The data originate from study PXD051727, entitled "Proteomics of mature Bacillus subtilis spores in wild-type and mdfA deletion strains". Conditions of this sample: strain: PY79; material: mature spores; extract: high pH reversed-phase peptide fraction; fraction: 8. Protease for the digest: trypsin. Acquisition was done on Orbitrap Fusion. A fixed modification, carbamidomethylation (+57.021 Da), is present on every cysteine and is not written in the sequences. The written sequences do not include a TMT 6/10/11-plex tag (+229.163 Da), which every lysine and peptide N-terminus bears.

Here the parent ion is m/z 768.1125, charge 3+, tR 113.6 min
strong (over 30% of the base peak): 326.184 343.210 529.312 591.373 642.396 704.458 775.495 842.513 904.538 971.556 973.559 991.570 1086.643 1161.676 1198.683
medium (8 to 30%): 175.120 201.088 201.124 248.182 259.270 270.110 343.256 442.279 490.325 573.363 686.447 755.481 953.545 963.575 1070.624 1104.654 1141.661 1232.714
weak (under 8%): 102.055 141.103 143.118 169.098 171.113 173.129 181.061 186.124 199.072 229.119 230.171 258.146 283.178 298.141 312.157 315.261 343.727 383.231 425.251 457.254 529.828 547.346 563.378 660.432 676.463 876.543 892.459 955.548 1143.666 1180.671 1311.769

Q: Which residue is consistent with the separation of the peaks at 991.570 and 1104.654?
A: The distance between the peaks is 113.084, which fits the residue mass of leucine or isoleucine (L/I), 113.084.

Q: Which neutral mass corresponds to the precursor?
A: It comes to 2301.316 Da, via (m/z − 1.00728) × 3.

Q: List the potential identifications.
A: LFTIAESLGAVESLISVPAR (confident)

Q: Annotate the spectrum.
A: 102.055: Imm-E, 141.103: int. PA-CO, 143.118: int. LG-CO, 169.098: int. PA, 171.113: int. LG, 173.129: int. SL-CO, 175.120: y1, 201.088: int. AE, 201.124: int. SL, 229.119: int. VE, 230.171: intact tag, 258.146: int. SLG, 315.261: a1, 326.184: y3-NH3, 343.210: y3, 343.256: b1, 425.251: y4-NH3, 442.279: y4, 490.325: b2, 529.312: y5, 563.378: a3, 573.363: b3-H2O, 591.373: b3, 642.396: y6, 676.463: a4, 686.447: b4-H2O, 704.458: b4, 755.481: y7, 775.495: b5, 842.513: y8, 876.543: a6, 904.538: b6, 953.545: y9-H2O, 963.575: a7, 971.556: y9, 973.559: b7-H2O, 991.570: b7, 1070.624: y10, 1086.643: b8-H2O, 1104.654: b8, 1141.661: y11, 1143.666: b9-H2O, 1161.676: b9, 1180.671: y12-H2O, 1198.683: y12, 1232.714: b10, 1311.769: y13

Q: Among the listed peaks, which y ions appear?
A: y1, y3, y4, y5, y6, y7, y8, y9, y10, y11, y12 and y13.

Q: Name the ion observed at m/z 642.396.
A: Ion: y6. m/z: 642.396. Corresponds to the last 6 residues (ISVPAR), charge 1+.